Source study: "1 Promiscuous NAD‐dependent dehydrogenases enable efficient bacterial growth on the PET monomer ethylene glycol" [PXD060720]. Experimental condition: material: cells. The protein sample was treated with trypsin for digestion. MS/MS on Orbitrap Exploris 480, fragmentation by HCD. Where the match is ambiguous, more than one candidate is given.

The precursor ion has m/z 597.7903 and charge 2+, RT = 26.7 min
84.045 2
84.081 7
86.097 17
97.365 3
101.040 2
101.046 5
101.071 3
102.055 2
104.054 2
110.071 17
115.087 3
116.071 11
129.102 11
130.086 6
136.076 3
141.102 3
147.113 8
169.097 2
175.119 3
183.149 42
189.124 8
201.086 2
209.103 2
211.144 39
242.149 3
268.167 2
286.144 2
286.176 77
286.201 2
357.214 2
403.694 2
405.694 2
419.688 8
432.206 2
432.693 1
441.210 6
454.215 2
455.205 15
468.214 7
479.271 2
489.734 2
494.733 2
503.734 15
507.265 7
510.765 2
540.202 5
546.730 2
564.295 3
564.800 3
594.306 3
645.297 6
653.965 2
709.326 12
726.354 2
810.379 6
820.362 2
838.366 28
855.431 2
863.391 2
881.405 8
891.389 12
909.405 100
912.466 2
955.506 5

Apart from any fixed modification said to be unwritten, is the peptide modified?
Nope.

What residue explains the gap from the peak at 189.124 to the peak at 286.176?
The gap comes to 97.052. The residue that fits is proline (P), residue mass 97.053.

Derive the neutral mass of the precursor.
1193.566 Da. Working: subtract the proton mass 1.00728 from the m/z, then multiply by 2.

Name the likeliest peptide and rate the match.
- AGLQHSDEAPLG: 99%

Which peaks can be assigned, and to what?
imm(E-H2O): 84.045
imm(L/I): 86.097
a2: 101.071
imm(E): 102.055
imm(H): 110.071
int. AP-CO: 141.102
int. AP: 169.097
int. PL-CO: 183.149
y2: 189.124
int. EA: 201.086
int. PL: 211.144
b3: 242.149
y3-H2O: 268.167
y3: 286.176
y4: 357.214
b8++: 419.688
b9++: 455.205
y9-H2O++: 468.214
a5: 479.271
b10-H2O++: 494.733
b10++: 503.734
b5: 507.265
b6: 594.306
b7: 709.326
a8: 810.379
b8-H2O: 820.362
b8: 838.366
a9: 881.405
b9-H2O: 891.389
b9: 909.405

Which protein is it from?
TRAP transporter small permease protein (Pden_4716, A1BB83), residues 153 to 164.